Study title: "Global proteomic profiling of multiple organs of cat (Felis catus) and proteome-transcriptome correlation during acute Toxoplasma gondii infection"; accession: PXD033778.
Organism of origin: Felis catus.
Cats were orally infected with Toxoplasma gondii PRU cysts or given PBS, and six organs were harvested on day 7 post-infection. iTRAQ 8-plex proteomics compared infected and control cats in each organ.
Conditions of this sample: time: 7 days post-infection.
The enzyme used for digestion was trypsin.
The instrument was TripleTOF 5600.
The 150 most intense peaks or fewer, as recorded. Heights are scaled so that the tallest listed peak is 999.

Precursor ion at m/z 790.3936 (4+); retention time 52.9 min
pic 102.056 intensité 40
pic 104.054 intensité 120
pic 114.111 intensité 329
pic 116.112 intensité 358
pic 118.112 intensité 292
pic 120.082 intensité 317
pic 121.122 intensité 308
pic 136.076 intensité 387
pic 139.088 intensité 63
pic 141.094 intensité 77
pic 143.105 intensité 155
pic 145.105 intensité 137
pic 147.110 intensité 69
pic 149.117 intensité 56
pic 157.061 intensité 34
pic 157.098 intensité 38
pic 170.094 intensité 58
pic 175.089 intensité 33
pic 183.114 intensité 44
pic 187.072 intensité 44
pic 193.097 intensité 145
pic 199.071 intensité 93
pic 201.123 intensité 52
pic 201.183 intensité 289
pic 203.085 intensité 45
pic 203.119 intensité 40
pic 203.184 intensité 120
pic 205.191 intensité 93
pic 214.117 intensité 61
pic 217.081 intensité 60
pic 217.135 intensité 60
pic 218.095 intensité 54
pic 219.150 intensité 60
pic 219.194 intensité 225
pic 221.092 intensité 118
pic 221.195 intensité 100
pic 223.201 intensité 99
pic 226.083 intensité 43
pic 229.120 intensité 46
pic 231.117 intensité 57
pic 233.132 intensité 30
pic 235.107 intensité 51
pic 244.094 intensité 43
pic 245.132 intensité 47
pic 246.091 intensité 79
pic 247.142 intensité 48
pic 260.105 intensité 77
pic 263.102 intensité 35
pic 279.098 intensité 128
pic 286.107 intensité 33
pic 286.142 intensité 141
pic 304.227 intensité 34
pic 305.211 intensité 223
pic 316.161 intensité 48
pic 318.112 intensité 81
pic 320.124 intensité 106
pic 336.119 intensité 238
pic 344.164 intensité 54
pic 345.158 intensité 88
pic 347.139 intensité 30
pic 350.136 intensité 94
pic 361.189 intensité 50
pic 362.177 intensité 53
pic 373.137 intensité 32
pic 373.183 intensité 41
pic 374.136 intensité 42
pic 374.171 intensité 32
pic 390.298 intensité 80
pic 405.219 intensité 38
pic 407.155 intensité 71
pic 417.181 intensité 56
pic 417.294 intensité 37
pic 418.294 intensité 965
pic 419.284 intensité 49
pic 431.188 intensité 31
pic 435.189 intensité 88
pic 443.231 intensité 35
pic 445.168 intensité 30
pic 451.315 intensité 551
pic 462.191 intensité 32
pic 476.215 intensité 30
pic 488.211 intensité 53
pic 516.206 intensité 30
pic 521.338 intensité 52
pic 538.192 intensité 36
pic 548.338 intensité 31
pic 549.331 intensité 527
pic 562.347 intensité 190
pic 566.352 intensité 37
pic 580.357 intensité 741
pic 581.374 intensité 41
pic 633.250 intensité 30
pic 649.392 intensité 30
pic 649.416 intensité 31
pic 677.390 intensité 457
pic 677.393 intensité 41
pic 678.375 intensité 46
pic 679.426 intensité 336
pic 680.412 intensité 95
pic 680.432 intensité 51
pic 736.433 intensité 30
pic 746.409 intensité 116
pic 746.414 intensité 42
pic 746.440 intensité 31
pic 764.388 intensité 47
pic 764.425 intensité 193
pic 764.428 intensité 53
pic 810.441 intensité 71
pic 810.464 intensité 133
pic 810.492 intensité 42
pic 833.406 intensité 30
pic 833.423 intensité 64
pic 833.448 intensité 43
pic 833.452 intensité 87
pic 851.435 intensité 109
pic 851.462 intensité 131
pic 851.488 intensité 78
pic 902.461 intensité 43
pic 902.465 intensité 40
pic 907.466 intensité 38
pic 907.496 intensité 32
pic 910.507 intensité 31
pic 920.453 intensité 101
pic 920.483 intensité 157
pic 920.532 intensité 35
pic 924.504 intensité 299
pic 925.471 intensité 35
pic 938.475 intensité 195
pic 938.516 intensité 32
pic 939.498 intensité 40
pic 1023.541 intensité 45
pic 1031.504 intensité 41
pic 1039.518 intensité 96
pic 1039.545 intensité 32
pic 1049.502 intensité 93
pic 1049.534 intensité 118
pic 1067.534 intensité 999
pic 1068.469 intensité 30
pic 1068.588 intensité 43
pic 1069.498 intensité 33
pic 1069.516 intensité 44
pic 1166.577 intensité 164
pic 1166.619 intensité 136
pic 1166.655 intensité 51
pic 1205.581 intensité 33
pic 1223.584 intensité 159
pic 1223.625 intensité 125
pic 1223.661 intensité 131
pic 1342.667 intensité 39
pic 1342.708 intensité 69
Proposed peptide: (itraq8)-IMQSSSEVGYDAMLGDFVNMVEK(itraq8)
P(correct): 99%
PTMs: an iTRAQ 8-plex tag on the N-terminus and an iTRAQ 8-plex tag on K23
Formula: C123[13C]14H220N32[15N]2O44S3
Theoretical neutral mass: 3157.5595 Da
Precursor error: -4.5 ppm
Cleavages seen: 15 of 22
Protein's organism: Felis catus
Observed mass: 3157.545 Da
Residues the ladder does not order: Y10-L14, G15-V18
Ion assignments:
- y1, 451.315
- y2, 580.357
- y3, 679.426
- y4, 810.464
- y5, 924.504
- y9, 1342.708
- b1, 418.294
- b2, 549.331
- b3, 677.393
- b4, 764.428
- b5, 851.462
- b6, 938.475
- b7, 1067.534
- b8, 1166.619
- b9, 1223.625
- y2-H2O, 562.347
- y5-NH3, 907.496
- b4-H2O, 746.414
- b5-H2O, 833.448
- b6-H2O, 920.483
- b7-H2O, 1049.534
- a1, 390.298
- a2, 521.338
- a3, 649.392
- a4, 736.433
- int VG, 157.098
- int AM-CO, 175.089
- int DA, 187.072
- int GY-CO, 193.097
- int SE-H2O, 199.071
- int AM, 203.085
- int MV-CO, 203.119
- int VN, 214.117
- int SE, 217.081
- int ML-CO, 217.135
- int NM-CO, 218.095
- int FV-CO, 219.150
- int GY, 221.092
- int MV, 231.117
- int DF-CO, 235.107
- int ML, 245.132
- int NM, 246.091
- int FV, 247.142
- int MQ, 260.105
- int DF, 263.102
- int YD, 279.098
- int DAM, 318.112
- int GDF, 320.124
- int GYD, 336.119
- int VNM, 345.158
- int MQS, 347.139
- int YDA, 350.136
- int FVN, 361.189
- int GYDA, 407.155
- int MLGD, 417.181
- int DFVN, 476.215
- Imm-E, 102.056
- Imm-M, 104.054
- Imm-Y, 136.076
- intact tag, 305.211
- tag reporter, 114.111
- tag reporter, 116.112
- tag reporter, 118.112
- tag reporter, 121.122
- y3+i, 680.432